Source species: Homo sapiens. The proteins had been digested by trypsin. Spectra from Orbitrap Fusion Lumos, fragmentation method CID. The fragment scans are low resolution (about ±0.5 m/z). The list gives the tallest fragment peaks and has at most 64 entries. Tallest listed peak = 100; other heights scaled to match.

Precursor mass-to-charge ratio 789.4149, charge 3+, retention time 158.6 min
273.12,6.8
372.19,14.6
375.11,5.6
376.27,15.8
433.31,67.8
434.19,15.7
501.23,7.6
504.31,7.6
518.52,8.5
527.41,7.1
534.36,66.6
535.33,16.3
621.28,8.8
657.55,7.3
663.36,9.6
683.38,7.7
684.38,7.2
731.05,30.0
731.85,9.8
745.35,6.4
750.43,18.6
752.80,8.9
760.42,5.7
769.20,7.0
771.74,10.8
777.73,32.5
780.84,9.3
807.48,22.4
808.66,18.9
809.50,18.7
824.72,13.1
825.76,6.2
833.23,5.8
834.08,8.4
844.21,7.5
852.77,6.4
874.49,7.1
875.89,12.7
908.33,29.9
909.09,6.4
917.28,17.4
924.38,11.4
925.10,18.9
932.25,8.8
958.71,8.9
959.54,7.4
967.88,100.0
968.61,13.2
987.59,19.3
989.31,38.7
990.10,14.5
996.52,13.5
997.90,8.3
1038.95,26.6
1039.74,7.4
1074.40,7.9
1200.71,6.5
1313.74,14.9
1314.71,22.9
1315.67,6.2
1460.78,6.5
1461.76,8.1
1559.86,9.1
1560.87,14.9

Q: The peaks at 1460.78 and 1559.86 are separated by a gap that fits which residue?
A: Observed difference: 99.08. Matching residue: valine (V). Residue mass: 99.07.

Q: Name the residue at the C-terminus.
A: K, lysine.

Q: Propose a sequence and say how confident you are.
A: NSAVETVEQELLFVGSETGK[+229.1629] (prob. 99%)

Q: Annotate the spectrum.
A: y1 (376.27), y2 (433.31), y3 (534.36), y4 (663.36), y5 (750.43), y6 (807.48), y8++ (527.41), y12++ (769.20), y16++ (997.90), b3 (273.12), b4 (372.19), b5 (501.23), b11 (1200.71), b12 (1313.74), b12++ (657.55), b13 (1460.78), b13++ (731.05), b14 (1559.86), b14++ (780.84), b17++ (917.28), b18++ (967.88), y16-H2O++ (989.31), b7-H2O (683.38), b18-H2O++ (958.71), y2 iso1 (434.19), y3 iso1 (535.33)

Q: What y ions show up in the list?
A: y1, y2, y3, y4, y5, y6, y8, y12 and y16.

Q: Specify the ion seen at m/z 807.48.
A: The peak at m/z 807.48 is y6: the last 6 residues (GSETGK), charge 1+.

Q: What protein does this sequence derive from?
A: Probable ATP-dependent RNA helicase DDX52 (DDX52, Q9Y2R4), residues 380 to 399.